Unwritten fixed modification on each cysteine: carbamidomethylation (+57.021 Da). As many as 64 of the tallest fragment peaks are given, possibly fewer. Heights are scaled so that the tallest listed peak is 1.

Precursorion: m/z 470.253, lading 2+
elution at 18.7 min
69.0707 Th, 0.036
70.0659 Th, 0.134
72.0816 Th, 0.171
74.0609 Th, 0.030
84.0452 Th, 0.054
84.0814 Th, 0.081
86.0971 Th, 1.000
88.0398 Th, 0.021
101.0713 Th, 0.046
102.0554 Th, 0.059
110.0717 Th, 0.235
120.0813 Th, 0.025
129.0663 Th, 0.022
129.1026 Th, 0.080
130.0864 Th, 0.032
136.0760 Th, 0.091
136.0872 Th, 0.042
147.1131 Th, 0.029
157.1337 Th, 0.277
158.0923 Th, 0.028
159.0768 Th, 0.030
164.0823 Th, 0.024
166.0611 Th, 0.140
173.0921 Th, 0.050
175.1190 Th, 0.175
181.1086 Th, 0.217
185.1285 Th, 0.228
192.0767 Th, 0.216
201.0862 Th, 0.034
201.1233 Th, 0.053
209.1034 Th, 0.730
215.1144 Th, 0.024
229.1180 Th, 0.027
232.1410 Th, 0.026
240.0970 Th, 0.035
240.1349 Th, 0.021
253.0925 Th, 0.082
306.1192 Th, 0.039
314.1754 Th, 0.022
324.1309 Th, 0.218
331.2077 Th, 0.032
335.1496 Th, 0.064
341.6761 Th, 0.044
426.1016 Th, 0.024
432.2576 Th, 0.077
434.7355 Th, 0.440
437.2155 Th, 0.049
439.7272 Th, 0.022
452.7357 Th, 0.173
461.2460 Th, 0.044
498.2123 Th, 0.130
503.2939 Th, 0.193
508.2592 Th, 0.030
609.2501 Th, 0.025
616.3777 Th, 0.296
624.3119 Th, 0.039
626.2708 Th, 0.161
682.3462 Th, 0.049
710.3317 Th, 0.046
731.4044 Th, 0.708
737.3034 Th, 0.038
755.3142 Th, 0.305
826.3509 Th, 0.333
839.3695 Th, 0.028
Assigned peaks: 86.0971 (imm. L/I), 209.1034 (b2), 731.4044 (y7), 434.7355 (y8^2+), 616.3777 (y6), 110.0717 (imm. H), 324.1309 (b3), 181.1086 (a2), 503.2939 (y5), 175.1190 (y1), 72.0816 (imm. V), 253.0925 (HD internal), 432.2576 (y4), 201.1233 (TV internal), 173.0921 (AT internal), 437.2155 (b4), 461.2460 (precursor-H2O^2+), 306.1192 (b3-H2O), 331.2077 (y3), 74.0609 (imm. T), 158.0923 (y1-NH3), 229.1180 (DL internal), 232.1410 (y2), 215.1144 (y2-NH3), 88.0398 (imm. D)
Top candidate: AHDLATVGR (0.99)
Mods: none | Cleavages seen: 8 of 8 | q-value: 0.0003 | Precursor neutral mass: 938.491 Da | Stretches of unproven order: none
Probably co-isolated: IAEQYCR [z=2] - 185.1285 (b2), 335.1496 (y2), 498.2123 (y3), 626.2708 (y4), 755.3142 (y5), 826.3509 (y6)

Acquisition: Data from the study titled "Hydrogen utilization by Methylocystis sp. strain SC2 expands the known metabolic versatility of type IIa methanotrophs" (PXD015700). Species sampled: Methylocystis hydrogenophila. Conditions of this sample: strain: SC2; material: cells. The sample was digested using trypsin. Instrument: Q Exactive.